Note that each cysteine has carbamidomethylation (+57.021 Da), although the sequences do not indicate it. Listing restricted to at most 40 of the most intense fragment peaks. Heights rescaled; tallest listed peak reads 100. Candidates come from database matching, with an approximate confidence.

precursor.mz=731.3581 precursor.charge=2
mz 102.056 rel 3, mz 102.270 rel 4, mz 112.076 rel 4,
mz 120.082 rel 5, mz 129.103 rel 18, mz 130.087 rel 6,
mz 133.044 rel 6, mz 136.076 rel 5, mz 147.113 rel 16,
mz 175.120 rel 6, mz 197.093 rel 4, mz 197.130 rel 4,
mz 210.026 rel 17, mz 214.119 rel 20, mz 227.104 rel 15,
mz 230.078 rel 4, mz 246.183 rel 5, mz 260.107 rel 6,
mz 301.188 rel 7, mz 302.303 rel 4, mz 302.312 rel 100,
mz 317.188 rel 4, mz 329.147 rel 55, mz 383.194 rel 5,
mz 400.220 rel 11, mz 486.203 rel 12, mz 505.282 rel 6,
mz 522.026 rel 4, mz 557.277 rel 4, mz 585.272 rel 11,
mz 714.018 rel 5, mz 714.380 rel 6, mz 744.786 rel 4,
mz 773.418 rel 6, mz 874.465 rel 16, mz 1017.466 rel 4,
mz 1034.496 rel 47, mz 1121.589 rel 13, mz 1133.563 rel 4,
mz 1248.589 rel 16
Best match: VNDVCTNGQDLVK (secure)
Molecular formula: C59H100N18O23S; Theoretical neutral mass: 1460.6929 Da; Mass error: +6.0 ppm; Backbone bonds with an ion: 7 of 12; Protein: Spectrin alpha chain, non-erythrocytic 1 (SPTAN1, A0A3Q1N827); Species: Bos taurus; Neutral mass: 1460.702 Da
Peak identities: b3+ at 329.147 | y9+ at 1034.496 | b2+ at 214.119 | y1-H2O+ at 129.103 | y11+ at 1248.589 | y8+ at 874.465 | y1+ at 147.113 | y7+ at 773.418 | y1-NH3+ at 130.087 | internal-VC at 260.107 | imm C(cam) at 133.044 | y2+ at 246.183 | internal-ND at 230.078 | y10+ at 1133.563 | b2-NH3+ at 197.093 | y9-NH3+ at 1017.466

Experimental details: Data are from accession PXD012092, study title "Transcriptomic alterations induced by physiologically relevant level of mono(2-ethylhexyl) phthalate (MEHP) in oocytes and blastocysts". The sample derives from Bos taurus. Recorded for this sample: material: in vitro matured oocytes (pool of 200). For digestion, trypsin was used. Source instrument: Q Exactive.